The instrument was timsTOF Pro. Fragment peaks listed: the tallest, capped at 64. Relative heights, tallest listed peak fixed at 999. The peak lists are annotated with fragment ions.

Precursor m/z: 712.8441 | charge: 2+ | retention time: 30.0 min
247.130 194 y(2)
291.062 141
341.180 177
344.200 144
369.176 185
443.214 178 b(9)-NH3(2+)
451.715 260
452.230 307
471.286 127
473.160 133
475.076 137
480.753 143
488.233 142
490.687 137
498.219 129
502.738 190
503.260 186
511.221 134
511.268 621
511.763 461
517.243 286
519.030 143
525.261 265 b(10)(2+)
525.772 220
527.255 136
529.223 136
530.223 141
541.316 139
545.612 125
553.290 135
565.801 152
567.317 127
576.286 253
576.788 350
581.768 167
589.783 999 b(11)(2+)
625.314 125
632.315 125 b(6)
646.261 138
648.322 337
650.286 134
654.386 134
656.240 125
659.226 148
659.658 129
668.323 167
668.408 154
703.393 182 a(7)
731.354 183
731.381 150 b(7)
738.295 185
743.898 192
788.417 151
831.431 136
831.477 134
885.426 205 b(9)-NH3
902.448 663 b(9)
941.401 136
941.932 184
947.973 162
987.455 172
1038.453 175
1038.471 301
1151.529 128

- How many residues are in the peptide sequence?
  13 residues in total.

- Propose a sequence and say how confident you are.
  FGGVRDVGNFEVE
Certainty: very strong

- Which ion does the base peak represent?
  m/z 589.783 corresponds to b(11)(2+), i.e. the first 11 residues (FGGVRDVGNFE), charge 2+.